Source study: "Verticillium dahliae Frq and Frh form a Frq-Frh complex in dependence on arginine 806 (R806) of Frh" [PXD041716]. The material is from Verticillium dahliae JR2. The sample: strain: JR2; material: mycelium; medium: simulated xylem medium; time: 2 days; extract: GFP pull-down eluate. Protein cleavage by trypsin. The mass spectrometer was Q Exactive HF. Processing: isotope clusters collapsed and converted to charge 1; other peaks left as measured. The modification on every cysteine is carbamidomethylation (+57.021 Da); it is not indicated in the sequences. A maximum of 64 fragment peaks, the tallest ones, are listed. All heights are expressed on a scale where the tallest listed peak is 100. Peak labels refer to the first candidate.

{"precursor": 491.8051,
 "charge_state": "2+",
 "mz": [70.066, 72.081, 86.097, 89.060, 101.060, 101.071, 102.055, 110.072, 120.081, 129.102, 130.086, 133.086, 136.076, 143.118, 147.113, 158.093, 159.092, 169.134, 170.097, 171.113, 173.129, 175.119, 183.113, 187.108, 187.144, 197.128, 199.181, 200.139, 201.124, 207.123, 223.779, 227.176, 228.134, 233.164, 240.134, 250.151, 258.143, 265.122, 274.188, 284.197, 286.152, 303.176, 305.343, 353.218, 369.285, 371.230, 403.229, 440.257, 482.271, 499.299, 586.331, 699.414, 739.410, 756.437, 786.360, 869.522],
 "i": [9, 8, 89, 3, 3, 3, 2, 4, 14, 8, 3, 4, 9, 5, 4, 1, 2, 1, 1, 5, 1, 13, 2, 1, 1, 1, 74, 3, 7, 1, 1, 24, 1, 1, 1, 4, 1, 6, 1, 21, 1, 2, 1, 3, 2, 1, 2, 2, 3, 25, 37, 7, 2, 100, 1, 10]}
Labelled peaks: {"y1": 175.119, "y2": 303.176, "y4": 499.299, "y4^2": 250.151, "y5": 586.331, "y6": 699.414, "y7": 756.437, "y8": 869.522, "b2": 227.176, "b3": 284.197, "y1-NH3": 158.093, "y2-NH3": 286.152, "y4-NH3": 482.271, "y7-NH3": 739.410, "a2": 199.181, "internal LG-CO": 143.118, "internal PV-CO": 169.134, "internal LG": 171.113, "internal LS-CO": 173.129, "internal LS-H2O": 183.113, "internal PV": 197.128, "internal VQ-CO": 200.139, "internal LS": 201.124, "internal VQ": 228.134, "internal GLS-H2O": 240.134, "internal GLS": 258.143, "internal LGLS": 371.230, "immonium P": 70.066, "immonium V": 72.081, "immonium L/I": 86.097, "immonium Q": 101.071}
Best match: LLGLSPVQR [99%]
Formula: C44H79N13O12 | Calculated monoisotopic mass: 981.5971 Da | Precursor error: -1.5 ppm | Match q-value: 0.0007 | Neutral mass: 981.596 Da | Residues whose order the peaks leave open: P6-V7